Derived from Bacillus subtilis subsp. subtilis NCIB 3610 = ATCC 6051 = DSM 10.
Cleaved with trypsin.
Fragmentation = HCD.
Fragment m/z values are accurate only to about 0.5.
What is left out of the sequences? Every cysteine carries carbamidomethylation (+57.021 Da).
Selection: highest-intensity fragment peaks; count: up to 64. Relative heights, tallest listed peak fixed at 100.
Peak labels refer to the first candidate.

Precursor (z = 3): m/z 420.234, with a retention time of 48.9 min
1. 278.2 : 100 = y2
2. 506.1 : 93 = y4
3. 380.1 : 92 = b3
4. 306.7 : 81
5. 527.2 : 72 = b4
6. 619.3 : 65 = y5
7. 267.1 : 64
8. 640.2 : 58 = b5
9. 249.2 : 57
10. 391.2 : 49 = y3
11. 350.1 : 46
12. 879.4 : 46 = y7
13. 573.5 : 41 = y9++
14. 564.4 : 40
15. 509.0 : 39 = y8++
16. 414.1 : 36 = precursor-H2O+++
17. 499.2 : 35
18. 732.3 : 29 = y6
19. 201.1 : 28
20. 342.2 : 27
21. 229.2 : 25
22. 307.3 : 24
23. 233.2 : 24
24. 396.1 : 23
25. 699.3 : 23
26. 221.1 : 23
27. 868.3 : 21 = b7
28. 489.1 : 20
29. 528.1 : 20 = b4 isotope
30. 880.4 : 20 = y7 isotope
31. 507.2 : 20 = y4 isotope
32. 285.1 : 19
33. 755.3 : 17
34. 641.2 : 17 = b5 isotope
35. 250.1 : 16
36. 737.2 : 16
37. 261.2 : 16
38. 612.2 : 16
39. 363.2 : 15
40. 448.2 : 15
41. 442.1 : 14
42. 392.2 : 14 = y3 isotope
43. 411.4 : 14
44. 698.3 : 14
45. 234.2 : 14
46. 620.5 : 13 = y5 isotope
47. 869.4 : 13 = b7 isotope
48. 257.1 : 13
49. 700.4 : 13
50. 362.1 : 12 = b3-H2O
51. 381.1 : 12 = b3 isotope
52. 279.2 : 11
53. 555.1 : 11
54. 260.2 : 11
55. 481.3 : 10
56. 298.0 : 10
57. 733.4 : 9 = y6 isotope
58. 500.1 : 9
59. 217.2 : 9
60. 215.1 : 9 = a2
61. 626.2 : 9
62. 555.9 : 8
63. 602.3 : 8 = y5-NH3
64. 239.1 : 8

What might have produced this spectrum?
- IEHFLLDIMK: 0.99

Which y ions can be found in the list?
y2, y3, y4, y5, y6, y7, y8 and y9.

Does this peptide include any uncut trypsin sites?
No site was missed.

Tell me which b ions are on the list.
b3, b4, b5 and b7.

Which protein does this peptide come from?
Plipastatin synthase subunit C (ppsC, P39847), residues 2511 to 2520.